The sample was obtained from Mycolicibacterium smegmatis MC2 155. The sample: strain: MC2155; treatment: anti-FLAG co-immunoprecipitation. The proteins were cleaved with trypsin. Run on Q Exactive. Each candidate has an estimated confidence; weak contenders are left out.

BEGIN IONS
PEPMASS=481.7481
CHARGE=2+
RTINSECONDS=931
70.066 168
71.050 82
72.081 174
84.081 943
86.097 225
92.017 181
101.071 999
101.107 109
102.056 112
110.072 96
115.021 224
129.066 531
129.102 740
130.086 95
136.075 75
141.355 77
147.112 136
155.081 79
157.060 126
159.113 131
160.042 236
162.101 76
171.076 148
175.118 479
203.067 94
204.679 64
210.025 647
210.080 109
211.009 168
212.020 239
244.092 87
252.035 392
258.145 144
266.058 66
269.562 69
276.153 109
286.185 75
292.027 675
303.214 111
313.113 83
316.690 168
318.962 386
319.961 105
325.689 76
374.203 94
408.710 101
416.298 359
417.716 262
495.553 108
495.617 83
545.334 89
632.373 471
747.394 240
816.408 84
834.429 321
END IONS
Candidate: GASDSEIKR
Probability correct: 0.99
Modifications: none | Calculated monoisotopic mass: 961.4829 Da | Mass error: -1.3 ppm | Share of listed intensity explained: 47% | Bond coverage: 7 of 8 | From protein: Chaperone protein DnaJ (dnaJ2, I7GCC0) | Location: 14-22 | Species: Mycolicibacterium smegmatis | Order not fixed by the main ion series: G1-A2
Explained peaks: 175.118 y1, 303.214 y2, 416.298 y3, 545.334 y4, 632.373 y5, 316.690 y5^2, 747.394 y6, 374.203 y6^2, 834.429 y7, 417.716 y7^2, 129.066 b2, 286.185 y2-NH3, 408.710 y7-H2O^2, 313.113 b4-H2O, 101.071 a2, 84.081 immonium K-NH3, 86.097 immonium L/I, 101.107 immonium K, 102.056 immonium E